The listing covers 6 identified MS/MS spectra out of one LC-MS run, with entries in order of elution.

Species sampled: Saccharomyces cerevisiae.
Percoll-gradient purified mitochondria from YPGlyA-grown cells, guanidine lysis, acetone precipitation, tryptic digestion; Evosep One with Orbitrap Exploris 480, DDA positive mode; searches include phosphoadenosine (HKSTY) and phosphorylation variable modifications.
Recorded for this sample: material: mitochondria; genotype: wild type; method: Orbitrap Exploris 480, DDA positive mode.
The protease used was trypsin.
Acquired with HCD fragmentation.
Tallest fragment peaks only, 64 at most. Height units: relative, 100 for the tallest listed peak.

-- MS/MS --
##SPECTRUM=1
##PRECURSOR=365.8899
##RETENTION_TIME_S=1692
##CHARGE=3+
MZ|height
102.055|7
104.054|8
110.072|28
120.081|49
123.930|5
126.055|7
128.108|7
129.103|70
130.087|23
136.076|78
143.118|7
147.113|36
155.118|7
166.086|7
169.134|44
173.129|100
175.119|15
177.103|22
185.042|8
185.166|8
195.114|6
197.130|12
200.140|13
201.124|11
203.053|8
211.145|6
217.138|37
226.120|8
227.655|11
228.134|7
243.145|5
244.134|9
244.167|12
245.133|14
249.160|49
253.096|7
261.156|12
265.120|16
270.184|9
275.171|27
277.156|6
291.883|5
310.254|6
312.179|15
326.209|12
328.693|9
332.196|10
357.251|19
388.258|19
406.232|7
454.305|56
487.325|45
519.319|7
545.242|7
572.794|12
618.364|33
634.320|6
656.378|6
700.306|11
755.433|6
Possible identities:
#1 LNIVHITGTK: probable
Peak assignments: {"immonium H": 110.072, "y1-H2O": 129.103, "y1-NH3": 130.087, "y1": 147.113, "a2": 200.140, "b2": 228.134, "y6^2+": 328.693, "y4": 406.232, "y5": 519.319, "y6": 656.378, "y7": 755.433}

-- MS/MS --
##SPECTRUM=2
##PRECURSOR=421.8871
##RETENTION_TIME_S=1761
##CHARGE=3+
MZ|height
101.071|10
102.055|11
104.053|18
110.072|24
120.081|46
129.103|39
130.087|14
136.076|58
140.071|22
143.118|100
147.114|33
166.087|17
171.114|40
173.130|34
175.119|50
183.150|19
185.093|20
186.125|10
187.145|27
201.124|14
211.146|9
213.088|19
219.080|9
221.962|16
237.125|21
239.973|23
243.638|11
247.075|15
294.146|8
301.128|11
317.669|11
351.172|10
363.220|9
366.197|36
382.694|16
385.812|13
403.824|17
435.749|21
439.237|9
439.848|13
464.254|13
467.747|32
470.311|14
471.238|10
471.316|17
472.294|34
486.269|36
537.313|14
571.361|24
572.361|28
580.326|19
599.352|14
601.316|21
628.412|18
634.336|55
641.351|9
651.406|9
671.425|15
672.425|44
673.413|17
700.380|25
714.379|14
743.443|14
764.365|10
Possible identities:
#1 ETVGLYHLGM[Oxidation]K: secure
Peak assignments: {"a1": 102.055, "immonium M": 104.053, "immonium H": 110.072, "y1-H2O": 129.103, "y1-NH3": 130.087, "immonium Y": 136.076, "y1": 147.114, "b2-H2O": 213.088, "y3": 351.172, "y6^2+": 382.694, "y8-CH4SO^2+": 435.749, "y7^2+": 439.237, "y4": 464.254, "y8^2+": 467.747, "GLYH internal": 471.238, "y5-CH4SO": 537.313, "y5": 601.316, "y6-CH4SO": 700.380}

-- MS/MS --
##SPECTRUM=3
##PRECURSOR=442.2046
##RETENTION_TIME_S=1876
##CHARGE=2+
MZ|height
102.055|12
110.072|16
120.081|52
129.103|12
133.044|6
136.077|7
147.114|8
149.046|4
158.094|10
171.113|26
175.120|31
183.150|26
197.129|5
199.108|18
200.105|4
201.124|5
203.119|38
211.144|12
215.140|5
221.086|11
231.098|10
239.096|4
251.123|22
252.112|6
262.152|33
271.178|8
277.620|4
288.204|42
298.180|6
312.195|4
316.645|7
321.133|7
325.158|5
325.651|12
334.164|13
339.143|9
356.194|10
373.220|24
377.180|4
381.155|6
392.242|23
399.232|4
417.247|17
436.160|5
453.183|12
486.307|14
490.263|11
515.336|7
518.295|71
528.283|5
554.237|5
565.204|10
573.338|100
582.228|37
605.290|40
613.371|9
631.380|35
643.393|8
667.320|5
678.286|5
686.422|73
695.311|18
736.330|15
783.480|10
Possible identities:
#1 FMDIDSR: secure
Peak assignments: {"immonium F": 120.081, "y1-NH3": 158.094, "y1": 175.120, "a2": 251.123, "y2": 262.152, "y3": 377.180, "y4": 490.263, "y5": 605.290, "y6": 736.330}

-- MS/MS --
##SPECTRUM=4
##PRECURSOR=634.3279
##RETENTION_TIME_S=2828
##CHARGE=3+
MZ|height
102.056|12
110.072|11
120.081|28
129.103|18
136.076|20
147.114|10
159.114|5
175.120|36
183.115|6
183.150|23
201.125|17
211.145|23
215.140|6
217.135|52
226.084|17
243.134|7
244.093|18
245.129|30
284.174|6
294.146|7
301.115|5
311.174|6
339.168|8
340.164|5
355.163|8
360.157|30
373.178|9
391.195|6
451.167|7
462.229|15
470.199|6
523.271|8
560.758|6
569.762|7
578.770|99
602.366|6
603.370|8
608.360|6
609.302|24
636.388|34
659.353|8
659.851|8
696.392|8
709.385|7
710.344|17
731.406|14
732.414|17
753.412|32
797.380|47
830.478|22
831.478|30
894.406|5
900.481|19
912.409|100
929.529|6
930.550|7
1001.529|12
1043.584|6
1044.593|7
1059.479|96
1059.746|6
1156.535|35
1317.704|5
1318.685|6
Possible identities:
#1 ENLEVSGENVVEADLKR: probable
Peak assignments: {"a1": 102.056, "y1": 175.120, "b2-H2O": 226.084, "b2": 244.093, "b3-H2O": 339.168, "y5": 602.366, "y6": 731.406, "y7": 830.478, "y8": 929.529, "y9": 1043.584, "y9 13C": 1044.593}
Probable second peptide in the scan: IPFDSTFATDR (2+, m/z 635.31): b2 211.145, y3 391.195, y4 462.229, y5 609.302, y6 710.344, y7 797.380, y8 912.409, y9 1059.479, y10 1156.535

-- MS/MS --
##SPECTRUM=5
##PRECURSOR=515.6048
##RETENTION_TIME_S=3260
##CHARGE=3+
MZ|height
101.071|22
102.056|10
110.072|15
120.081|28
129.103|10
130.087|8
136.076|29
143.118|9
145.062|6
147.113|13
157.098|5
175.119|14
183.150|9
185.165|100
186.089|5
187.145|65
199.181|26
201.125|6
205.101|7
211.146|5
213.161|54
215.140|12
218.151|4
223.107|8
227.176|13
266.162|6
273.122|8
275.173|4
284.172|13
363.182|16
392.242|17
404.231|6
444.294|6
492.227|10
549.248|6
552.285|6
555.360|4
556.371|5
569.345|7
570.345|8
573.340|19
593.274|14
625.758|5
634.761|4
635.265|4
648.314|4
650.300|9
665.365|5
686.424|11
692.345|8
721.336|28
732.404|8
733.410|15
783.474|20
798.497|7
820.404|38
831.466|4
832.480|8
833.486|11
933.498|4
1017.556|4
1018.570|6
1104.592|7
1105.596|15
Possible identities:
#1 TLSTTASAFLNYQK: probable
Peak assignments: {"immonium Q": 101.071, "immonium F": 120.081, "y1-H2O": 129.103, "y1-NH3": 130.087, "immonium Y": 136.076, "y1": 147.113, "a2": 187.145, "b2": 215.140, "y2": 275.173, "y4": 552.285, "y5": 665.365}

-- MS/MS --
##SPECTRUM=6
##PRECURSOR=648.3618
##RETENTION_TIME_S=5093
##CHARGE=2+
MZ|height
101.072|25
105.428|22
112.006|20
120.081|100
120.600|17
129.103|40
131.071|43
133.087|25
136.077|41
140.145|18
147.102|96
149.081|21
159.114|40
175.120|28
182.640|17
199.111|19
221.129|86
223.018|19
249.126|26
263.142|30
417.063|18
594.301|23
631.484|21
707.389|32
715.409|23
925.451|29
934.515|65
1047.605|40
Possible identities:
#1 TFIGGIISAFNR: probable
Peak assignments: {"immonium F": 120.081, "y1": 175.120, "a2": 221.129, "b2": 249.126, "y5": 594.301, "y6": 707.389, "y9": 934.515, "y10": 1047.605}